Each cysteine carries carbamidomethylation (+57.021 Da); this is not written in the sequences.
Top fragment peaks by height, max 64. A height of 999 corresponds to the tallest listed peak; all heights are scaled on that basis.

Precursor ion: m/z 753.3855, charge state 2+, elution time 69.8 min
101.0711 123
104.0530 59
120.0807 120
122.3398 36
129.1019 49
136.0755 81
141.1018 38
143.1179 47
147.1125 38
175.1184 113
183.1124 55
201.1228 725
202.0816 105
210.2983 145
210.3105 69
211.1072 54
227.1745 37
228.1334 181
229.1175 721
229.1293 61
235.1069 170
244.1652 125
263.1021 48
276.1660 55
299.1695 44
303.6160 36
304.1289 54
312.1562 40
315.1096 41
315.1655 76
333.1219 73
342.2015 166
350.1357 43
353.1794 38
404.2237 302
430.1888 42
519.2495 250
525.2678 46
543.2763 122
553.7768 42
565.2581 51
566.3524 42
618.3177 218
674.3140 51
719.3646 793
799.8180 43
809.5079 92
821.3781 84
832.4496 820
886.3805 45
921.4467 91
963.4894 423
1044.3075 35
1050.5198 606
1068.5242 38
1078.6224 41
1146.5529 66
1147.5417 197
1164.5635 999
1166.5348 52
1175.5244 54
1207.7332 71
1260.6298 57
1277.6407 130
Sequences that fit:
1. DLINSMLTVDQTR [firm, 99%]
Molecular formula: C62H108N18O23S | Bond coverage: 11 of 12 | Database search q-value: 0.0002 | Protein match: calcium/calmodulin-dependent protein kinase (LOC116289403, A0A6P8HHX5) | Residues: 247-259 | Order not shown by the fragments: D1-L2
What each peak is:
101.0711 immonium Q
104.0530 immonium M
175.1184 y1
201.1228 a2
202.0816 internal-NS
211.1072 b2-H2O
227.1745 internal-LI
228.1334 internal-IN
229.1175 b2
276.1660 y2
315.1096 internal-NSM-H2O
315.1655 internal-INS
333.1219 internal-NSM
342.2015 b3
404.2237 y3
519.2495 y4
525.2678 b5-H2O
543.2763 b5
618.3177 y5
674.3140 b6
719.3646 y6
832.4496 y7
963.4894 y8
1050.5198 y9
1146.5529 y10-H2O
1147.5417 y10-NH3
1164.5635 y10
1260.6298 y11-NH3
1277.6407 y11

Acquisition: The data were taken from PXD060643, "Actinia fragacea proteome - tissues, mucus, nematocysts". Biological source: Actinia fragacea. Proteome survey of the sea anemone Actinia fragacea, comparing the venomous nematocyst extract with four tissues (acrorhagi, tentacles, mesenteric filaments, column) and mucus secretion. Nematocysts were isolated from pooled tentacles of specimen batches, and tissues and mucus were dissected from three specimens, to catalogue toxins, antimicrobial peptides and other bioactive proteins. Sample details: material: nematocysts; extract: SDT buffer protein extract, trypsin digest. The peptides result from digestion with trypsin. The experiment used Q Exactive HF as its mass spectrometer.